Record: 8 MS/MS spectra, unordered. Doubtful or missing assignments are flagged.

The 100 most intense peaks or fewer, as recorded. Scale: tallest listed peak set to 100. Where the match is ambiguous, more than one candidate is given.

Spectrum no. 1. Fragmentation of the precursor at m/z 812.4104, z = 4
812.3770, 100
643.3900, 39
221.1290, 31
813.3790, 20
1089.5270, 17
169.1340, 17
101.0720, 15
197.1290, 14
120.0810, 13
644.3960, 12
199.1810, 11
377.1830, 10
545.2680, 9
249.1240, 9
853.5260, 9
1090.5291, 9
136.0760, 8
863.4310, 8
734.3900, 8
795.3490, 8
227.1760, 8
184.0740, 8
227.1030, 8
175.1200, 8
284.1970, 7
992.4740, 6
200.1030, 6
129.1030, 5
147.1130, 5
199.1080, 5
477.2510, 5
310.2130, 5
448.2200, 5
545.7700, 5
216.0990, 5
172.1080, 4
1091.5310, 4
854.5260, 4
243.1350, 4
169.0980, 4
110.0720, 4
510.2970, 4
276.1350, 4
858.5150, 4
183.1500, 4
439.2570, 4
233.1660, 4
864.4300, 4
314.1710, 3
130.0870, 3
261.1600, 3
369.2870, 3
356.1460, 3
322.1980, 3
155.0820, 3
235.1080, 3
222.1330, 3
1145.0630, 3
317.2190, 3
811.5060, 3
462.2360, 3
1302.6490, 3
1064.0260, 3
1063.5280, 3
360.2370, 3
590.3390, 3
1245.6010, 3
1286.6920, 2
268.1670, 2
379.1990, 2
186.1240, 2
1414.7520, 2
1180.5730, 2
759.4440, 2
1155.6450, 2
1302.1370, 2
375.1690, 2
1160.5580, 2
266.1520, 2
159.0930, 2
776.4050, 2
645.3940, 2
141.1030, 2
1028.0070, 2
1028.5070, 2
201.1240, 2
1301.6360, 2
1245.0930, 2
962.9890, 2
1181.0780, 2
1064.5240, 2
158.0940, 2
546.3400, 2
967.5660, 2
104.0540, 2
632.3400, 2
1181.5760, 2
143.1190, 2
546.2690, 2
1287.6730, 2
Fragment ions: 643.39 y6; 221.13 a2; 101.07 imm. Q; 120.08 imm. F; 644.40 y6 M+1; 377.18 b3; 545.27 b5; 249.12 b2; 853.53 y8; 136.08 imm. Y; 175.12 y1; 310.21 internal-PVL; 448.22 b4; 172.11 y3-NH3^2; 854.53 y8 M+1; 110.07 imm. H; 439.26 internal-PVLE; 314.17 internal-LEA; 322.20 y6^2; 222.13 a2 M+1; 1145.06 y21^2; 1302.65 y24^2 M+2; 1064.03 y20^2 M+1; 1063.53 y20^2; 360.24 y3; 1245.60 y23^2 M+1; 1286.69 y12; 268.17 internal-APV; 1414.75 y13; 1180.57 y22^2; 1155.65 y11; 1302.14 y24^2 M+1; 776.41 y14^2; 645.39 y6 M+2; 1028.01 y19^2; 1028.51 y19^2 M+1; 1301.64 y24^2; 1245.09 y23^2; 1181.08 y22^2 M+1; 1064.52 y20^2 M+2; 158.09 y1-NH3; 546.34 y5; 967.57 y9; 104.05 imm. M; 1181.58 y22^2 M+2; 546.27 b5 M+1
Rank 1: TFQAPVLEAYAMTEAAHQMTSNPLPSVGKR isolated at M+1
Estimated probability: 99%
Modified residues: none
Calculated monoisotopic mass: 3244.6009 Da
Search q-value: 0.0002
Protein match: Peroxisomal-coenzyme A synthetase (NCU08935, Q7S7F6)
Organism: Neurospora crassa

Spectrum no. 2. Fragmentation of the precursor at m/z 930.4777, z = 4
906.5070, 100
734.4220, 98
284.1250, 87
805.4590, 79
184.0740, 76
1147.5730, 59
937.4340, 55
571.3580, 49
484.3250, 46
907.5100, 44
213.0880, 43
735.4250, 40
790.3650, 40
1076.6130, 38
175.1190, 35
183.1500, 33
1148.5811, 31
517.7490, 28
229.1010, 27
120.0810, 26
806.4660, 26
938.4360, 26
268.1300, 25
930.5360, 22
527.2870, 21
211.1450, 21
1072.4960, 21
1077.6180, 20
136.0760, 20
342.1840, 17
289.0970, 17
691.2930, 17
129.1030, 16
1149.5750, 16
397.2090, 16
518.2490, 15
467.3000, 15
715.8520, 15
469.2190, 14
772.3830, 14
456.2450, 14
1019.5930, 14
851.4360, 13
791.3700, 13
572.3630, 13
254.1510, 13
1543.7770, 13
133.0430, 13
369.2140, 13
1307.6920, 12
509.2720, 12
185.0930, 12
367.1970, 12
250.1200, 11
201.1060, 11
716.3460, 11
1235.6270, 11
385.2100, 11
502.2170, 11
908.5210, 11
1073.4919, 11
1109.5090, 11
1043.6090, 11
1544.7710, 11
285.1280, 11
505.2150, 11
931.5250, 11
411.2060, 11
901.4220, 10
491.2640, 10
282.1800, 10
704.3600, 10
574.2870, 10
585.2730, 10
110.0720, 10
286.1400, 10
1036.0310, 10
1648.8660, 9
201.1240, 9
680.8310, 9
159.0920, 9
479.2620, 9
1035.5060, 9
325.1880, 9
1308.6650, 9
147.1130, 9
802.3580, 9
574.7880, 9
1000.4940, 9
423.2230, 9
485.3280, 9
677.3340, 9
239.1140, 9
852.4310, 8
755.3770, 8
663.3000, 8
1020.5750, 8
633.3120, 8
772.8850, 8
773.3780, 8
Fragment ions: 906.51 y8; 734.42 y6; 284.13 internal-PDA; 805.46 y7; 1147.57 b9; 937.43 b7; 571.36 y5; 484.33 y4; 907.51 y8 M+1; 213.09 internal-PD; 735.43 y6 M+1; 790.37 b6; 1076.61 y10; 175.12 y1; 183.15 internal-PI-CO; 1148.58 b9 M+1; 517.75 b8^2; 229.10 internal-PM; 120.08 imm. F; 806.47 y7 M+1; 938.44 b7 M+1; 268.13 internal-PST-H2O; 527.29 internal-PSTVAA; 211.15 internal-PI; 1077.62 y10 M+1; 136.08 imm. Y; 342.18 internal-PML; 289.10 internal-C[Carbamidomethyl]AG; 691.29 b5; 1149.58 b9 M+2; 397.21 internal-IPDA; 518.25 b8^2 M+1; 467.30 y4-NH3; 715.85 b12^2; 469.22 b7^2; 772.38 b13^2; 456.25 internal-PSTVA; 1019.59 y9; 851.44 y16-H2O^2; 791.37 b6 M+1; 572.36 y5 M+1; 1543.78 b13; 133.04 imm. C(cam); 369.21 internal-ALPS; 1307.69 y12; 185.09 internal-PS; 201.11 internal-PM-CO; 385.21 internal-PSTV; 502.22 internal-PMLC[Carbamidomethyl]; 908.52 y8 M+2; 1544.77 b13 M+1; 285.13 internal-PDA M+1; 505.22 b4; 282.18 internal-ALP; 574.29 b9^2; 110.07 imm. H; 286.14 internal-PST; 1648.87 y15; 201.12 internal-TV; 159.09 imm. W; 574.79 b9^2 M+1; 423.22 internal-PIPD; 485.33 y4 M+1; 239.11 b2; 663.30 a5; 772.89 b13^2 M+1
Rank 1: THEHWVFPIPDALPSTVAAPMLC[Carbamidomethyl]AGLTAYSPLVR isolated at M+1
Estimated probability: 99%
Modified residues: carbamidomethylation on C23
Calculated monoisotopic mass: 3716.8847 Da
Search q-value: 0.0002
Protein match: alcohol dehydrogenase (NADP(+)) (NCU00260, Q7RZV3)
Organism: Neurospora crassa

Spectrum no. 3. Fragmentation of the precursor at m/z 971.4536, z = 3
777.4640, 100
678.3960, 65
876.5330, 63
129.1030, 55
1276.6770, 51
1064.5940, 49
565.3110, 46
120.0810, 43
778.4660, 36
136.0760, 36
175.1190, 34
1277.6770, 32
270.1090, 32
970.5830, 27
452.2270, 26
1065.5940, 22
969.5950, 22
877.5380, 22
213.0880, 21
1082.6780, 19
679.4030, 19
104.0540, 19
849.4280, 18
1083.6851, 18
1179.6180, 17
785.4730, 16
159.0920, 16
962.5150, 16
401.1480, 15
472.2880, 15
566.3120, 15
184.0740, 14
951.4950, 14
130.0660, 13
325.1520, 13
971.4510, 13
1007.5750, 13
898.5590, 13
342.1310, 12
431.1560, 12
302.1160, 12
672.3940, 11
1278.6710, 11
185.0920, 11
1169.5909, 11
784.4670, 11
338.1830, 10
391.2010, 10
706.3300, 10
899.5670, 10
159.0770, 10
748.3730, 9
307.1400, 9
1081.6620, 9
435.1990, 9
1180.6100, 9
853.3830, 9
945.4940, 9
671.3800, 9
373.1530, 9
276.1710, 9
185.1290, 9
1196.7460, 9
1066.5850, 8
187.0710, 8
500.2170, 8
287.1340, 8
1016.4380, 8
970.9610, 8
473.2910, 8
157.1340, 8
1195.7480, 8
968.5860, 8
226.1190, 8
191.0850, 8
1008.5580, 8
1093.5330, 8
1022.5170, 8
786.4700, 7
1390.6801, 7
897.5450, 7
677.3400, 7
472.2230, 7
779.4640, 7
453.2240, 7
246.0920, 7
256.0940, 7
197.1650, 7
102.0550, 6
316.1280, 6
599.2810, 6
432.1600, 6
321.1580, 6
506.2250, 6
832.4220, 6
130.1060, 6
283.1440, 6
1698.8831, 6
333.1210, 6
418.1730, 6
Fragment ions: 777.46 y6; 678.40 y5; 876.53 y7; 1276.68 y11; 1064.59 y9; 565.31 y4; 120.08 imm. F; 778.47 y6 M+1; 136.08 imm. Y; 175.12 y1; 1277.68 y11 M+1; 270.11 internal-PDG; 452.23 y3; 1065.59 y9 M+1; 877.54 y7 M+1; 213.09 internal-PD; 679.40 y5 M+1; 104.05 imm. M; 1179.62 y10; 159.09 imm. W; 401.15 internal-PDGM; 566.31 y4 M+1; 1007.58 y8; 431.16 internal-DWE; 302.12 internal-DW; 1278.67 y11 M+2; 185.09 internal-PD-CO; 338.18 y2; 391.20 b3; 159.08 internal-TG; 435.20 y3-NH3; 853.38 b6; 276.17 b2; 187.07 internal-GE; 500.22 b7-NH3^2; 779.46 y6 M+2; 246.09 internal-MN; 102.06 imm. E; 316.13 internal-WE; 432.16 internal-DWE M+1; 321.16 y2-NH3; 333.12 internal-SMN
Rank 1: FKDWEFYTGESMNPDGMVVLLNYR isolated at M+1
Estimated probability: 90%
Other possibilities: FKDWEFYTGESMN[Deamidated]PDGMVVLLNYR (confidence 5%)
Modified residues: none
Calculated monoisotopic mass: 2910.3357 Da
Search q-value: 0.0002
Protein match: Translationally-controlled tumor protein homolog (NCU06464, Q7RYV5)
Organism: Neurospora crassa

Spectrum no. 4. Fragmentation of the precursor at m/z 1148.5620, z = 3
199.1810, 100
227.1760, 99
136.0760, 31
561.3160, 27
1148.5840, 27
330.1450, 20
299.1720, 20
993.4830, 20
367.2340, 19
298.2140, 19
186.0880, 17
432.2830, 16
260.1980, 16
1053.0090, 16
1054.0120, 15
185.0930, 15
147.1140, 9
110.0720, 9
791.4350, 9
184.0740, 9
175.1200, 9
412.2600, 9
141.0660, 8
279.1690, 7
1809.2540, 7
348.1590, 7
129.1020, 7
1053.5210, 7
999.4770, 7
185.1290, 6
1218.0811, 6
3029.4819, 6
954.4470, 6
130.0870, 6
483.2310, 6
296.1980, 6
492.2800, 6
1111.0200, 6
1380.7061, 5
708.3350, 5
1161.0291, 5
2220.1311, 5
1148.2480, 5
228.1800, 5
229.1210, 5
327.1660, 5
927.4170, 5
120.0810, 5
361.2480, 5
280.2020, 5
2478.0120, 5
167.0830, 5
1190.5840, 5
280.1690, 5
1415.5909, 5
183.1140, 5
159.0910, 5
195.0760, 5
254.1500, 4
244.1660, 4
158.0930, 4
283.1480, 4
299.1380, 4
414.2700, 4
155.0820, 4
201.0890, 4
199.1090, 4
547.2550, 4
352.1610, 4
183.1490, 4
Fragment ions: 199.18 a2; 227.18 b2; 136.08 imm. Y; 561.32 y5; 330.15 internal-PSY-H2O; 299.17 internal-LAN; 993.48 y9; 298.21 b3; 186.09 internal-AN; 432.28 y4; 260.20 y2; 1053.01 y19^2; 185.09 internal-PS; 147.11 y1; 110.07 imm. H; 791.44 y7; 412.26 b4; 348.16 internal-PSY; 129.10 y1-H2O; 185.13 internal-LA; 130.09 y1-NH3; 492.28 b5-NH3; 1161.03 y21^2; 228.18 b2 M+1; 229.12 internal-VE; 361.25 y3; 280.20 b3-H2O; 167.08 internal-PS-H2O; 158.09 internal-AN-CO; 299.14 internal-NPS; 414.27 y4-H2O; 201.09 internal-EA; 199.11 internal-PT
Rank 1: LLANPSYYSLTDPTHDGLSQYLSDMVEATLK isolated at M+1
Estimated probability: 65%
Other possibilities: LLANPSYYSLTDPTHDGLSQ[Deamidated]YLSDMVEATLK (confidence 20%)
Protein match: RNA helicase (NCU02685, Q7SH44)
Organism: Neurospora crassa

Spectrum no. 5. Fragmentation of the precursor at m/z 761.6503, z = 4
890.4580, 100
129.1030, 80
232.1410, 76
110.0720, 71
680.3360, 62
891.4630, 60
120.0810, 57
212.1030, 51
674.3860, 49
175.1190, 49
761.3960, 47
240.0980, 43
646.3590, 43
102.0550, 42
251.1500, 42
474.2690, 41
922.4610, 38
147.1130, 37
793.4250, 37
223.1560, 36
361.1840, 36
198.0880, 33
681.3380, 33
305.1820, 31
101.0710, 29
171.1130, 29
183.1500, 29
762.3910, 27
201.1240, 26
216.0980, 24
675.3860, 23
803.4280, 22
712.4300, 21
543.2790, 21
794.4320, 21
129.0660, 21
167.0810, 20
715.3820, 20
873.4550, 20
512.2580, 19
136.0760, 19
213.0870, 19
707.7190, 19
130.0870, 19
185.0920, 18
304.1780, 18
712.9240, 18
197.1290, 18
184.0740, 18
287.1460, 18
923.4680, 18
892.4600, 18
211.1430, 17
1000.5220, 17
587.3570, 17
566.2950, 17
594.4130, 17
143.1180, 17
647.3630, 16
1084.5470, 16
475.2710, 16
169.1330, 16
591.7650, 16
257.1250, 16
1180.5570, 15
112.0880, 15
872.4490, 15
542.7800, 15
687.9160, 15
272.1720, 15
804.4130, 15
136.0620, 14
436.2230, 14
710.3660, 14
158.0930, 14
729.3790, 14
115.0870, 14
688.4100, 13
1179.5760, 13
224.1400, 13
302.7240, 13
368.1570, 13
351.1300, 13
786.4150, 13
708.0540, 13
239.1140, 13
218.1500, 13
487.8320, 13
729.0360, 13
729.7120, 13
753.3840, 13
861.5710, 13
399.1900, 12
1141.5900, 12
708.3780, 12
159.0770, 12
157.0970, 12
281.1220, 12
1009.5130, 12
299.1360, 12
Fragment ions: 129.10 y1-H2O; 646.36 y6; 147.11 y1; 305.18 y3; 101.07 imm. Q; 201.12 y2-NH3; 543.28 y11-H3PO4^2 M+1; 715.38 y7-H3PO4; 873.46 y9-H3PO4; 130.09 y1-NH3; 211.14 b2-NH3; 594.41 b5; 647.36 y6 M+1; 1084.55 y11-H3PO4; 591.77 y11^2; 112.09 imm. R-NH3; 542.78 y11-H3PO4^2; 687.92 b13^2; 436.22 y4; 786.42 y8-H3PO4; 218.15 y2; 487.83 b9^2; 861.57 b8
Rank 1: VKRPIPLGIQTNGINTASPNSAS[Phospho]PLMSAK isolated at M+1
Estimated probability: 95%
Modified residues: phosphorylation on S23
Calculated monoisotopic mass: 3041.5733 Da
Protein match: Spt20-like SEP domain-containing protein (NCU03550, Q7RW25)
Organism: Neurospora crassa

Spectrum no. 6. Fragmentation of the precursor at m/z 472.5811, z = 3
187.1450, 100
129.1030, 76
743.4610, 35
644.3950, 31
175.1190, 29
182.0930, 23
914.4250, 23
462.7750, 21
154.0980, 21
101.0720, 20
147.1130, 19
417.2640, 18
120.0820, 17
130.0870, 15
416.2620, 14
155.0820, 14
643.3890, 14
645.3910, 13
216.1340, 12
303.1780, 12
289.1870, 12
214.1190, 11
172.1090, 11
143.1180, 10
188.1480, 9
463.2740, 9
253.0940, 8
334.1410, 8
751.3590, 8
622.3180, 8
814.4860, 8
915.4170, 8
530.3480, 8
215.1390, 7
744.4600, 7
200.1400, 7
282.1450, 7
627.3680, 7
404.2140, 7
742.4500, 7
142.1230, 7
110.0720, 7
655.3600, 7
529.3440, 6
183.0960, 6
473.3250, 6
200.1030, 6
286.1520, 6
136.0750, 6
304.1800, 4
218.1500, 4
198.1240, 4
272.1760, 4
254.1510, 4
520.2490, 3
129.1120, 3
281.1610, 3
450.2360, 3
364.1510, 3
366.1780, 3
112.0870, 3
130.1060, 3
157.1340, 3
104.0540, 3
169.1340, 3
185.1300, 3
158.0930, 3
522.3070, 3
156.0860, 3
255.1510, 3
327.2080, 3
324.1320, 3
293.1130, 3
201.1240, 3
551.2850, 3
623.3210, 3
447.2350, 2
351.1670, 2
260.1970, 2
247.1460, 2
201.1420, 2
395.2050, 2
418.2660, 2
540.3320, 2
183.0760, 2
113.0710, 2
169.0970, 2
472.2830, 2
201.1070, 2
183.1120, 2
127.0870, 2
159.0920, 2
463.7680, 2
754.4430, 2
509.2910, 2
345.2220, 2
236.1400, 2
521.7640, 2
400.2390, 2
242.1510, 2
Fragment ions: 187.15 a2; 129.10 y1-H2O; 914.43 y8; 147.11 y1; 120.08 imm. F; 130.09 y1-NH3; 289.19 y3; 188.15 a2 M+1; 334.14 internal-AFD; 751.36 y7; 622.32 y6; 215.14 b2; 200.14 y2-H2O; 404.21 y4; 136.08 imm. Y; 218.15 y2; 450.24 internal-ASKY; 364.15 internal-YEA; 130.11 y1-H2O M+1; 201.12 y2-NH3; 551.29 y5; 623.32 y6 M+1; 201.14 y2-H2O M+1; 521.76 y9^2; 242.15 b5-H2O^2
Rank 1: TLASKYEAFDAAK isolated at M+1
Estimated probability: 99%
Modified residues: none
Calculated monoisotopic mass: 1413.7140 Da
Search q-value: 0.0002
Protein match: Fatty acid synthase subunit alpha (cel-1, V5IMT9)
Organism: Neurospora crassa

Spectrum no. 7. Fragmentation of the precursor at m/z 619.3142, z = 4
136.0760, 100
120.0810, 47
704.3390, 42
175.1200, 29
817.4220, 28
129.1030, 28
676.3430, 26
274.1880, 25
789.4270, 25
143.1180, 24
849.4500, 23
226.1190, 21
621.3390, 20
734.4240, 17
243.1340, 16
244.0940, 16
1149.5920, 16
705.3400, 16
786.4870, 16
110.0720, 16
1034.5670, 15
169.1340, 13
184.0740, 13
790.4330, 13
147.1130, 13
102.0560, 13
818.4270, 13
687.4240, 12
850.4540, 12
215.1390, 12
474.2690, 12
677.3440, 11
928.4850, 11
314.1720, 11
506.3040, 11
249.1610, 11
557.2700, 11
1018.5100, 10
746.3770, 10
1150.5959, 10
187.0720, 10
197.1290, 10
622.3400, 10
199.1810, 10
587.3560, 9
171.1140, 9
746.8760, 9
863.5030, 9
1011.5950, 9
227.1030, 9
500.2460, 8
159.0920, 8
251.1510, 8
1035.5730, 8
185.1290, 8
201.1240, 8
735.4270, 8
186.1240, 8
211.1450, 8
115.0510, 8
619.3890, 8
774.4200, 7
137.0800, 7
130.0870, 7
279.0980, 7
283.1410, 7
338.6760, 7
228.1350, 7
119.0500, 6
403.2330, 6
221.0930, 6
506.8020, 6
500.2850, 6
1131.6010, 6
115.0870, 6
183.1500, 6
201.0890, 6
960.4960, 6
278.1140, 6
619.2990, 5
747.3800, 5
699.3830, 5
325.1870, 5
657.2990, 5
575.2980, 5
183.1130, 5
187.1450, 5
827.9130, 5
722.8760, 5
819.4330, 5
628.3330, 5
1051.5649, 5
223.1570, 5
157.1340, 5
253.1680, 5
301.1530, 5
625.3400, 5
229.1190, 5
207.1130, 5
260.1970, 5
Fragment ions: 136.08 imm. Y; 120.08 imm. F; 704.34 b6; 175.12 y1; 817.42 b7; 676.34 a6; 274.19 y2; 789.43 a7; 849.45 y7; 621.34 y5; 734.42 y6; 244.09 internal-GGE; 1149.59 y10; 705.34 b6 M+1; 1034.57 y9; 790.43 a7 M+1; 102.06 imm. E; 818.43 b7 M+1; 850.45 y7 M+1; 474.27 y4; 677.34 a6 M+1; 557.27 b5; 746.38 y14^2; 1150.60 y10 M+1; 622.34 y5 M+1; 746.88 y14^2 M+1; 500.25 b4; 1035.57 y9 M+1; 735.43 y6 M+1; 137.08 imm. Y M+1; 403.23 y3; 278.11 internal-YGG; 747.38 y14^2 M+2; 575.30 y10^2; 827.91 y15^2; 819.43 b7 M+2; 253.17 b2-NH3; 301.15 internal-DGK
Rank 1: LRDDGFLYGGEVDGKDIFAEVR isolated at M+3
Estimated probability: 99%
Modified residues: none
Calculated monoisotopic mass: 2470.2129 Da
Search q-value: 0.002
Protein match: Alpha-aminoadipate reductase (lys-3, Q1K933)
Organism: Neurospora crassa

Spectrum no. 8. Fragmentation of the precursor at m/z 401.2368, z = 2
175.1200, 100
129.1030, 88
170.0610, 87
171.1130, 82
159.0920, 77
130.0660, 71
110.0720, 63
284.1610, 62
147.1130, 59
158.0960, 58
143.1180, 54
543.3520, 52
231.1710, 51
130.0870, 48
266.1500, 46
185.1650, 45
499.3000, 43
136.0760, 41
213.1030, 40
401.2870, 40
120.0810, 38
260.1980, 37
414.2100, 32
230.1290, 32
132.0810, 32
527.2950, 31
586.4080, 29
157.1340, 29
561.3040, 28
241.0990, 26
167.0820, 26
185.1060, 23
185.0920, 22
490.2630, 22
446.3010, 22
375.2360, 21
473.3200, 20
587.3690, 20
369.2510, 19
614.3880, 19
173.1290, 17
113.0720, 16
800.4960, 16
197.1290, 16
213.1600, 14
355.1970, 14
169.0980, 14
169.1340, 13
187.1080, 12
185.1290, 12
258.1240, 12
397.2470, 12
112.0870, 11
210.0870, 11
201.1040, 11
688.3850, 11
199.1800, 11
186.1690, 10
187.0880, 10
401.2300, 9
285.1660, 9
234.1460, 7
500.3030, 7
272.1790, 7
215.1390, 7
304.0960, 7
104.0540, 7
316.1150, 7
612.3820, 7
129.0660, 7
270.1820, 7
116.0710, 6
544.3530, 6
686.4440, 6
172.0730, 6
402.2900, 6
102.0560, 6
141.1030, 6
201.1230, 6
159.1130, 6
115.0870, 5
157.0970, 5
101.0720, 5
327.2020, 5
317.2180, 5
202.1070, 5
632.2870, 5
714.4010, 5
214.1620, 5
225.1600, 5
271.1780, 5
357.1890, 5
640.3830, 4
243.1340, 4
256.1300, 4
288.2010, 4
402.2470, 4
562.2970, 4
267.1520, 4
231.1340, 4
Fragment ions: 129.10 y1-H2O; 159.09 imm. W; 147.11 y1; 543.35 y5; 130.09 y1-NH3; 260.20 y2; 230.13 a2; 446.30 y4; 614.39 y6; 258.12 b2; 272.18 y5^2; 215.14 y4-NH3^2; 544.35 y5 M+1; 231.13 a2 M+1
Rank 1: WAPSVIK isolated at M+1
Estimated probability: 99%
Modified residues: none
Calculated monoisotopic mass: 799.4592 Da
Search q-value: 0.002
Protein match: Nuclear distribution protein nudF-2 (nmp-1, Q7RY30)
Organism: Neurospora crassa

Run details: Sample origin: Neurospora crassa. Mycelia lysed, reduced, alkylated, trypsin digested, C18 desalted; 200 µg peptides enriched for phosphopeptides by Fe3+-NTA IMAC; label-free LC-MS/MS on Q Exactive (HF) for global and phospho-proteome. Digestion of the proteins employed trypsin.